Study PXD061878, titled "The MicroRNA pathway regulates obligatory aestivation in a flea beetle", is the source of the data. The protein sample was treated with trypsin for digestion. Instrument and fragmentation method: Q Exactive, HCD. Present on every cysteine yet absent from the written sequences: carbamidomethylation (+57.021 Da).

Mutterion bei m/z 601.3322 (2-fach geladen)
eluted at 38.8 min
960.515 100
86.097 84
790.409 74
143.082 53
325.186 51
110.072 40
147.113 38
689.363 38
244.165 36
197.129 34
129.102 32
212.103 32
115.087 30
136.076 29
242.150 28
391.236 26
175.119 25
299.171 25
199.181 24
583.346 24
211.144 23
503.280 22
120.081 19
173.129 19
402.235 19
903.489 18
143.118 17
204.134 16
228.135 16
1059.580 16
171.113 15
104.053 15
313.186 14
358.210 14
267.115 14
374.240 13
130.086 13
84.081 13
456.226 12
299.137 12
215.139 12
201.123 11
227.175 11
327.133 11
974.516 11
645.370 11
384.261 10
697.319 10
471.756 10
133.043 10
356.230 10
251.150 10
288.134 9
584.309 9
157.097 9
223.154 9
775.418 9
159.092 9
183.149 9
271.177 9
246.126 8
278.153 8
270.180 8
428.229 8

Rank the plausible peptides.
AAVGLTWEQVK
Probability: 99%

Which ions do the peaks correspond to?
147.113: y(1)+, 374.240: y(3)+, 503.280: y(4)+, 689.363: y(5)+, 790.409: y(6)+, 903.489: y(7)+, 960.515: y(8)+, 1059.580: y(9)+, 143.082: b(2)+, 242.150: b(3)+, 299.171: b(4)+, 129.102: y(1)-H2O+, 130.086: y(1)-NH3+, 356.230: y(3)-H2O+, 471.756: y(8)-H2O++, 115.087: a(2)+, 271.177: a(4)+, 143.118: AV-CO internal, 157.097: VG internal, 171.113: AV internal, 197.129: LT-H2O internal, 215.139: LT internal, 228.135: QV internal, 270.180: VGL internal, 288.134: TW internal, 84.081: imm(K-NH3), 86.097: imm(L/I), 159.092: imm(W)

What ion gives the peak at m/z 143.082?
m/z 143.082, ion b(2)+, the first 2 residues (AA), charge 1+.

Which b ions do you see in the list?
b2, b3 and b4.

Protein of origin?
Fatty acid synthase (PSYICH_LOCUS15116, A0A9P0DBQ1), residues 635 to 645.